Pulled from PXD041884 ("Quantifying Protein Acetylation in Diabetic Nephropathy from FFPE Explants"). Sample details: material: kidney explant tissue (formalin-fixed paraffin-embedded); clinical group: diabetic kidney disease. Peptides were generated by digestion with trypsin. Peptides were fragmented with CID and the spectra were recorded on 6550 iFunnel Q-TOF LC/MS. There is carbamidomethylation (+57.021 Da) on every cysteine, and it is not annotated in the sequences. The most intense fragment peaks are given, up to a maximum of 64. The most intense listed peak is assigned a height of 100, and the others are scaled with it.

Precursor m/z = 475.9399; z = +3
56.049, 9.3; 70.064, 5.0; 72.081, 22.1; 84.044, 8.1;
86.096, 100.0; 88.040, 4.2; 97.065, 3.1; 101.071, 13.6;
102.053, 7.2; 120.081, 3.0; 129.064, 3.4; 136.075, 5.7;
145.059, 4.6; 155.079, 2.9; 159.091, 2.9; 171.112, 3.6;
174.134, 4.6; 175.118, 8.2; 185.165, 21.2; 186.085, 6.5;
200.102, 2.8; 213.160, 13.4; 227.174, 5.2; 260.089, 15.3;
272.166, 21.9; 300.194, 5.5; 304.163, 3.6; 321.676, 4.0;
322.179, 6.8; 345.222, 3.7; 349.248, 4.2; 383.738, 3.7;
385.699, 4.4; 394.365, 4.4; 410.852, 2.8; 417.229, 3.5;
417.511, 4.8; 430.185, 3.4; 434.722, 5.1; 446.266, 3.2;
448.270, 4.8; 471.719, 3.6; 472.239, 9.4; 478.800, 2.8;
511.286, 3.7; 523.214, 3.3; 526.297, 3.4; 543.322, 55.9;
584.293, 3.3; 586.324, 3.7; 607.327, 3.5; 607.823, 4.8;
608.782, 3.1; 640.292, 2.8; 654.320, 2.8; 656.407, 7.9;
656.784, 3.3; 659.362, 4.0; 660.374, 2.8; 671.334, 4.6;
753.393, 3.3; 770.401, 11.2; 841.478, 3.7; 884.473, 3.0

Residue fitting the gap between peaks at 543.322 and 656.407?
Gap: 113.085 | Match: leucine or isoleucine (L/I) | Residue mass: 113.084

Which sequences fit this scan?
VLSGDLGQLPTGIR
How sure: 0.99

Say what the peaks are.
L/I immonium at 86.096, y5 at 543.322, V immonium at 72.081, y5++ at 272.166, a2 at 185.165, internal-SGD at 260.089, Q immonium at 101.071, b2 at 213.160, b8 at 770.401, b5 at 472.239, y1 at 175.118, Q-NH3 immonium at 84.044, y6 at 656.407, internal-GQ at 186.085, b3 at 300.194, P immonium at 70.064, y12++ M+1 at 607.823, internal-SG at 145.059, D immonium at 88.040, y8 at 841.478, y7-H2O++ at 383.738, y3 at 345.222, internal-LG at 171.112, y12++ at 607.327, y5-NH3 at 526.297, y4 at 446.266

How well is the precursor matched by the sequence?
From the calculated m/z, 475.9402, an error of -0.6 ppm follows.

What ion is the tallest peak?
m/z 86.096 is identified as L/I immonium, representing the immonium ion of leucine or isoleucine.